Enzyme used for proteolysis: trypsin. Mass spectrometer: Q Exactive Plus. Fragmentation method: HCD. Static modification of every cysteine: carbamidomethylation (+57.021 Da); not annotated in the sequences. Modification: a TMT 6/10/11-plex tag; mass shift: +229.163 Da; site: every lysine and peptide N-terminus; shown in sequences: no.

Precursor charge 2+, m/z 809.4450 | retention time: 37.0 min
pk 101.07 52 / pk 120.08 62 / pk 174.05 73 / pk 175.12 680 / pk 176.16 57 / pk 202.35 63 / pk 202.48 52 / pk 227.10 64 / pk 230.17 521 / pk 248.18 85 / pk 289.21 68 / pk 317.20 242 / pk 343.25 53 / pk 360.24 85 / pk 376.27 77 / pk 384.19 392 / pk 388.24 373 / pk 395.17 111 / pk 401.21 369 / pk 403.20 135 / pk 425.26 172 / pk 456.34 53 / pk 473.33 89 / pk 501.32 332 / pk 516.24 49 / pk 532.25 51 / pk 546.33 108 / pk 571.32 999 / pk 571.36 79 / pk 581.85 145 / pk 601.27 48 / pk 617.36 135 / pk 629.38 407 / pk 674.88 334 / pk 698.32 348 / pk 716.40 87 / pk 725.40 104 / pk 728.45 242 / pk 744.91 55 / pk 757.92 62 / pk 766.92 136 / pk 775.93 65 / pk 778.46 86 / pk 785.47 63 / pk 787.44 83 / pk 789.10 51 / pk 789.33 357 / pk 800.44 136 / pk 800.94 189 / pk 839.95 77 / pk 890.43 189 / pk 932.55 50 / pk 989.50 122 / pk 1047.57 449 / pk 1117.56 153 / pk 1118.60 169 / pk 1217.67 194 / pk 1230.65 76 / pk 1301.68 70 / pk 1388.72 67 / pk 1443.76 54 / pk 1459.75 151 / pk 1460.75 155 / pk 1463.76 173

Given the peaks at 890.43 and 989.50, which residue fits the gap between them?
Delta = 99.07; match: valine (V) (residue mass 99.07).

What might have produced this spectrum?
SAIQVGFDAVPER
Match probability: 99%

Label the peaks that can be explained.
imm(Q) at 101.07, imm(F) at 120.08, y1 at 175.12, int. PE at 227.10, tag ion at 230.17, a1 at 289.21, b1 at 317.20, a2 at 360.24, y3-NH3 at 384.19, b2 at 388.24, y3 at 401.21, a3 at 473.33, b3 at 501.32, y5 at 571.32, b4 at 629.38, b5 at 728.45, b6 at 785.47, precursor-H2O++ at 800.44, precursor-NH3++ at 800.94, y8 at 890.43, b7 at 932.55, y9 at 989.50, b8 at 1047.57, y10 at 1117.56, b9 at 1118.60, b10 at 1217.67, y11 at 1230.65, y12 at 1301.68, b12 at 1443.76

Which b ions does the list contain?
b1, b2, b3, b4, b5, b6, b7, b8, b9, b10 and b12.

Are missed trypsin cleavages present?
Missed sites: 0.

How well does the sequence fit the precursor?
The calculated m/z comes out at 809.4435, for an error of +1.8 ppm.

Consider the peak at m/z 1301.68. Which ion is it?
Ion: y12. m/z: 1301.68. Corresponds to the last 12 residues (AIQVGFDAVPER), charge 1+.